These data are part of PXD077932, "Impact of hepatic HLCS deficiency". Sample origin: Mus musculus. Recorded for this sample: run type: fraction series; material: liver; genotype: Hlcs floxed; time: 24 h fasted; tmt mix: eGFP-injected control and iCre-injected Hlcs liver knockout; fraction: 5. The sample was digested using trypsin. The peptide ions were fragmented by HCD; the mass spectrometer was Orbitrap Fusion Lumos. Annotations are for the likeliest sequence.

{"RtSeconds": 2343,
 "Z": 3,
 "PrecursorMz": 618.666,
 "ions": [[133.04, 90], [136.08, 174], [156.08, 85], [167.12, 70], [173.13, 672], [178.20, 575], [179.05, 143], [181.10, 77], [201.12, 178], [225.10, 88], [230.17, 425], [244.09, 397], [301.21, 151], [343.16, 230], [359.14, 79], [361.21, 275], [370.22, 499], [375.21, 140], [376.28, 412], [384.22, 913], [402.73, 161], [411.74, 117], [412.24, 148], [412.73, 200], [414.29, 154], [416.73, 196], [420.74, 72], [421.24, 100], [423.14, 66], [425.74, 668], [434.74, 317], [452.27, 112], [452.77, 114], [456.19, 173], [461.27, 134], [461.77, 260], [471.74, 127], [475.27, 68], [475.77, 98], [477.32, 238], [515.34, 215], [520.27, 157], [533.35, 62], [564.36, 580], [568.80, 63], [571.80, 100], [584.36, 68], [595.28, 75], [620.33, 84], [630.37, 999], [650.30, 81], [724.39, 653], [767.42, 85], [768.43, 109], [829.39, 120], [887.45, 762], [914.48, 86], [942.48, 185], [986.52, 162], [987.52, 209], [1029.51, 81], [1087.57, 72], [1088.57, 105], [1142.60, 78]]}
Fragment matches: y1 376.28, y2 477.32, y3 564.36, y4 724.39, y5 887.45, y6 986.52, y7 1087.57, b1 301.21, b2 414.29, b3 515.34, b4 630.37, b5 767.42, b5^2 384.22, b6^2 434.74, b5-H2O^2 375.21, b6-H2O^2 425.74, b7-H2O^2 475.27, int. TV-CO 173.13, int. TV 201.12, immonium C(cam) 133.04, immonium Y 136.08, tag ion 230.17
Top hit: [+229.1629]-ALTN[+0.9840]HTVYC[+57.0215]STK[+229.1629]
Estimated probability: 99%
Close rivals: none
Monoisotopic mass: 1852.9759 Da
Matched intensity: 57%
Bond coverage: 11 of 11
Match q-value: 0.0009
From protein: L-xylulose reductase (Dcxr, Q91X52)
Observed mass: 1852.976 Da
Order not shown by the fragments: none